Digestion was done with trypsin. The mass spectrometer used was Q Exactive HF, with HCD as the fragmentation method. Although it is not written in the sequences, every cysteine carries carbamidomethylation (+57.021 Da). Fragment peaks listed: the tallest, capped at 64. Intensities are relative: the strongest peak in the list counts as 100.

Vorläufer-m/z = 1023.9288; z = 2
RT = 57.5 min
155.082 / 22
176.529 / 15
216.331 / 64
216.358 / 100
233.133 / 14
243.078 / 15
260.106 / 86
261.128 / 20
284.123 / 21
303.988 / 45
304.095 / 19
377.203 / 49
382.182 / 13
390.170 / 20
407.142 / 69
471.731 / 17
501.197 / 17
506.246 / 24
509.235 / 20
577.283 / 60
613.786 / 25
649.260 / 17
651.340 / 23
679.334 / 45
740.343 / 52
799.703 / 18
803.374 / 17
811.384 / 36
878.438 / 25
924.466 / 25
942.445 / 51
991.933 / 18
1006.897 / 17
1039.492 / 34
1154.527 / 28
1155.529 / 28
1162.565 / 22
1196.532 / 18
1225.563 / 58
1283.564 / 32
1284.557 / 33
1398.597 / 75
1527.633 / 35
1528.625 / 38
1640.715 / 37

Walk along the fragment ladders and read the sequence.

Precursor record: m/z 1023.9288 | charge 2+ | neutral mass 2045.843 Da.

y ladder, starting at 19.018 for water plus a proton, read from the C-terminus:
y ion 377.203: +358.185 = an unresolved gap
y ion 506.246: +129.043 = E
y ion 577.283: +71.037 = A
y ion 740.343: +163.060 = Y
y ion 811.384: +71.041 = A
y ion 924.466: +113.082 = L/I
y ion 1039.492: +115.026 = D
y ion 1154.527: +115.035 = D
y ion 1283.564: +129.037 = E
y ion 1398.597: +115.033 = D
y ion 1527.633: +129.036 = E
y ion 1640.715: +113.082 = L/I
The last y ion falls 406.14 short of MH+, which corresponds to an unresolved gap

Stepping through the b ions from the N-terminus, beginning from a proton (1.007):
b2 260.106: +259.099 = perhaps C(+57.02) + V, or M + Q (order unknown)
b3 407.142: +147.036 = M(+15.99)

Putting the steps together: [gap 259.099]M[+15.9949]LEDEDDLAYAE[gap 358.185]. This is not a full sequence. Mass does not tell L from I, so L stands for either.

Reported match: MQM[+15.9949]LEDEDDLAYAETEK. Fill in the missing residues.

MQ accounts for the 259.099 gap (calc. 259.099).
TEK accounts for the 358.185 gap (calc. 358.185).
Whole peptide: calculated 2045.845 Da, measured 2045.843.

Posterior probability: 99%
Explained peaks: b2 at 260.106 | y12 at 1398.597 | b3 at 407.142 | y5 at 577.283 | y6 at 740.343 | y3 at 377.203 | y13 isotope at 1528.625 | y14 at 1640.715 | y7 at 811.384 | y13 at 1527.633 | y9 at 1039.492 | y11 isotope at 1284.557 | y11 at 1283.564 | y10 isotope at 1155.529 | y10 at 1154.527 | y8 at 924.466 | y4 at 506.246 | int M[+15.9949]LE at 390.170 | int M[+15.9949]L at 261.128 | precursor-CH4SO²⁺ at 991.933 | b2-NH3 at 243.078 | int M[+15.9949]L-CO at 233.133